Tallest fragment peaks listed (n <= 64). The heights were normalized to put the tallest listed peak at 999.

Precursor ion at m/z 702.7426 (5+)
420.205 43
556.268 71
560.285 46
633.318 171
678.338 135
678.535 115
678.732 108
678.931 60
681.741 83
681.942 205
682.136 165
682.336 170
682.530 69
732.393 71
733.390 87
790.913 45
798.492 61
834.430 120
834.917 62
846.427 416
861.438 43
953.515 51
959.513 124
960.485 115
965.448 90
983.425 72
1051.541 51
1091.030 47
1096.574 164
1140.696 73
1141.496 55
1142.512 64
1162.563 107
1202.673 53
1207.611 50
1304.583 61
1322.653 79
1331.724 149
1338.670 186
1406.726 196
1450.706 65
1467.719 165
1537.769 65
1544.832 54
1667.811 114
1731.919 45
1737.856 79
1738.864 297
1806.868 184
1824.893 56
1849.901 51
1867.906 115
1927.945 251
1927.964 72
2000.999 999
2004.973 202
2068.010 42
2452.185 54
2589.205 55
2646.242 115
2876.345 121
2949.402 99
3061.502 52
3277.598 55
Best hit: [Carbamidomethyl]-KTNLAGLMDGYFHHEASIEGGQHLNVNVMNR (10%); alternatively KTNLAGLMDGYFH[Carbamidomethyl]HEASIEGGQHLNVNVMNR (5%); alternatively KTNLAGLM[Carbamidomethyl]DGYFHHEASIEGGQHLNVNVMNR (5%)
Neutral mass: 3508.677 Da
Annotated peaks, assuming the first:
420.205 43 y3
556.268 71 none
560.285 46 none
633.318 171 y5
678.338 135 none
678.535 115 none
678.732 108 none
678.931 60 none
681.741 83 none
681.942 205 none
682.136 165 none
682.336 170 none
682.530 69 none
732.393 71 y6
733.390 87 none
790.913 45 y14 2+
798.492 61 none
834.430 120 y15 2+
834.917 62 none
846.427 416 y7
861.438 43 y16-NH3 2+
953.515 51 none
959.513 124 y8
960.485 115 none
965.448 90 b17 2+
983.425 72 none
1051.541 51 none
1091.030 47 none
1096.574 164 y9
1140.696 73 none
1141.496 55 none
1142.512 64 none
1162.563 107 none
1202.673 53 none
1207.611 50 y10-NH3
1304.583 61 none
1322.653 79 none
1331.724 149 none
1338.670 186 y12
1406.726 196 none
1450.706 65 y13-NH3
1467.719 165 y13
1537.769 65 none
1544.832 54 none
1667.811 114 y15
1731.919 45 none
1737.856 79 none
1738.864 297 y16
1806.868 184 none
1824.893 56 none
1849.901 51 y17-H2O
1867.906 115 y17
1927.945 251 none
1927.964 72 none
2000.999 999 none
2004.973 202 y18
2068.010 42 none
2452.185 54 y21
2589.205 55 none
2646.242 115 b24-H2O
2876.345 121 none
2949.402 99 none
3061.502 52 none
3277.598 55 none

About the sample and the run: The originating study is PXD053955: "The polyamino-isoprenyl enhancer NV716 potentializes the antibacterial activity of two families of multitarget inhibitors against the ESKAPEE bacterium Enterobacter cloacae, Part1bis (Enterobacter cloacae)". The sample was sourced from Enterobacter cloacae. Conditions of this sample: strain: ATCC 23355; material: cell lysate; extract: streptavidin enrichment of click-labelled proteins. Digest: trypsin. Acquired on Q Exactive Plus. The software merged each recognised isotope cluster into one peak at charge 1.